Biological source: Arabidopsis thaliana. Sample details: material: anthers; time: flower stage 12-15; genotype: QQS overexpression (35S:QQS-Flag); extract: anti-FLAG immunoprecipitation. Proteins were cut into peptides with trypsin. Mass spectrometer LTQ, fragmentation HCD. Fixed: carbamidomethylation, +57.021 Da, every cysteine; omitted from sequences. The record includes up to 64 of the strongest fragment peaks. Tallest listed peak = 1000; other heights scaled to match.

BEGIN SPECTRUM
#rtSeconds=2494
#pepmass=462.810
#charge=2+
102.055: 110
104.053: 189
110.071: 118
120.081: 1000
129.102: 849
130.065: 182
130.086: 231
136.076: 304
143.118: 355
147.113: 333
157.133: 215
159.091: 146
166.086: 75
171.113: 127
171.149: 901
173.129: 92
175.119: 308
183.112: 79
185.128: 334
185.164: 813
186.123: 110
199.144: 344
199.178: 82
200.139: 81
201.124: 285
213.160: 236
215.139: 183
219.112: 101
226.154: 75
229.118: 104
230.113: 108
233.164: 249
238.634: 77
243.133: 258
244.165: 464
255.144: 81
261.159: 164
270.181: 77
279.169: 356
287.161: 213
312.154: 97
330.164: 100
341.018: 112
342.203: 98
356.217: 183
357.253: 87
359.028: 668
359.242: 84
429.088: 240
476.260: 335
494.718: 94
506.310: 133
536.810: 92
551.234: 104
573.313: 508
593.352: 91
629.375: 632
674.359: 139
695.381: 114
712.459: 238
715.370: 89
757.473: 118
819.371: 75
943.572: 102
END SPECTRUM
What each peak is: 147.113 -> y1 +K, 244.165 -> y2 +P, 357.253 -> y3 +L, 712.459 -> y6 +EII, 213.160 -> b2 +LV, 342.203 -> b3 +E, 129.102 -> y1-H2O, 130.086 -> y1-NH3, 226.154 -> y2-H2O, 185.164 -> a2, 102.055 -> immonium E
Ranking:
1. LVEIILPK, probability 0.60
2. other, probability 0.40